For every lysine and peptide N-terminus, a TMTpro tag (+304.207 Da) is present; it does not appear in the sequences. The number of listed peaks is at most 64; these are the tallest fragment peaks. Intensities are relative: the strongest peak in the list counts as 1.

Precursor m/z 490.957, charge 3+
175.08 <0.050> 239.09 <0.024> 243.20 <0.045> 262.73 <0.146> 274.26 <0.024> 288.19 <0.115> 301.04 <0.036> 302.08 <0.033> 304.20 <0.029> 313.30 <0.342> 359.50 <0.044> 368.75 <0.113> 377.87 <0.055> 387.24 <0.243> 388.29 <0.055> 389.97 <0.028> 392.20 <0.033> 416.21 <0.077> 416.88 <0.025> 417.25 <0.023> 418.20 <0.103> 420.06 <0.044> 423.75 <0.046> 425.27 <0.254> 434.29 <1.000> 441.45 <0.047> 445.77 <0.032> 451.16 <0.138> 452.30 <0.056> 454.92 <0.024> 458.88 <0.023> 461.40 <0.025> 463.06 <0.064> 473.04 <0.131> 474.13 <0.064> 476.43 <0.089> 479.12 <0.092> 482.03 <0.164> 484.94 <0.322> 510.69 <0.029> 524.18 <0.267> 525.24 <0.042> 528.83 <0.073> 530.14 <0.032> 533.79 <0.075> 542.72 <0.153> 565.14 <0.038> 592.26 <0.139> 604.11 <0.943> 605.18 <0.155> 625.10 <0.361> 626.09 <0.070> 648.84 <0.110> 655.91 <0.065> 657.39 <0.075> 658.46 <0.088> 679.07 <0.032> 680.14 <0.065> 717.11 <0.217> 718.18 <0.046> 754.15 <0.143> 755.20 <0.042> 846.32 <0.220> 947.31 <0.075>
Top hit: LADLETHVLR
Certainty: 99%
Bonds covered: 8 of 9; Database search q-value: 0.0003; Precursor neutral mass: 1469.849 Da; Stretches of unproven order: A2-D3
Fragment annotation:
175.08 y1
262.73 y4++
288.19 y2
313.30 y5++
368.75 y6-H2O++
387.24 y3
388.29 y3 13C
418.20 b1
423.75 b5++
425.27 y7-H2O++
434.29 y7++
484.94 precursor-H2O+++
524.18 y4
525.24 y4 13C
542.72 b7++
592.26 b8++
604.11 b3
605.18 b3 13C
625.10 y5
626.09 y5 13C
648.84 b9++
717.11 b4
718.18 b4 13C
754.15 y6
755.20 y6 13C
846.32 b5
947.31 b6

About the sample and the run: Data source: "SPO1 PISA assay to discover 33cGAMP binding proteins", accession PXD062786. Material from Bacillus phage SPO1 was analysed. Conditions of this sample: material: phage-infected cell lysate; extract: soluble protein after heat treatment (PISA); multiplexed conditions: buffer control, 3′3′-cGAMP 200 µM, 3′3′-cGG 200 µM; heat gradient 48–58 °C. Proteins were digested with trypsin. For these measurements the instrument was Orbitrap Eclipse and fragmentation was done by CID. MS2 resolution: low (0.5 m/z tolerance).